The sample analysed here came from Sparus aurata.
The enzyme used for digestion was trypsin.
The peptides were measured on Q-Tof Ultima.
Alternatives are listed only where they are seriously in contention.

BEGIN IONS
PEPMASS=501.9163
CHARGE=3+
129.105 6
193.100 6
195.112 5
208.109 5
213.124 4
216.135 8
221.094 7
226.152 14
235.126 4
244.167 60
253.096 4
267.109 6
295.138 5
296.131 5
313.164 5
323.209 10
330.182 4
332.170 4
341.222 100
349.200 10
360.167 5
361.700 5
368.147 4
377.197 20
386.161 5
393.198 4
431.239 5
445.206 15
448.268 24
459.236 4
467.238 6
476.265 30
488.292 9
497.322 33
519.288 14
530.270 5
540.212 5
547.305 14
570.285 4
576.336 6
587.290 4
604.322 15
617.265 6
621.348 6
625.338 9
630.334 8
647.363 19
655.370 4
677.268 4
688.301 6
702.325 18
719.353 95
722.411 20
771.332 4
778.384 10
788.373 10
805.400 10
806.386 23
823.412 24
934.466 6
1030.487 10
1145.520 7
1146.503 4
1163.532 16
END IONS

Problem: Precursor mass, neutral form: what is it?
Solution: It comes to 1502.727 Da, via (m/z − 1.00728) × 3.

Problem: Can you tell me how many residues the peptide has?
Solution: Peptide length = 14 residues.

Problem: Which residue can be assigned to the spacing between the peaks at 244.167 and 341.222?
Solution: The residue mass of proline (P) is 97.053, which matches the gap of 97.055.

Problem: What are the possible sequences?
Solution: RGYVAGDSKNDPPK, 0.99

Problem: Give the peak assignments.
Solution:
y(1)-H2O	129.105
internal GY-CO	193.100
internal PP	195.112
internal SK	216.135
internal GY	221.094
y(2)-H2O	226.152
y(2)	244.167
y(3)-H2O	323.209
internal SKN	330.182
y(3)	341.222
a(3)	349.200
b(3)	377.197
internal DSKN	445.206
a(4)	448.268
b(4)-NH3	459.236
b(4)	476.265
b(5)-NH3	530.270
b(5)	547.305
y(5)	570.285
a(6)	576.336
b(6)-NH3	587.290
b(6)	604.322
b(7)-NH3	702.325
b(7)	719.353
a(8)	778.384
b(8)-H2O	788.373
b(8)	806.386
b(9)	934.466
b(10)-H2O	1030.487
b(11)-H2O	1145.520
b(11)-NH3	1146.503
b(11)	1163.532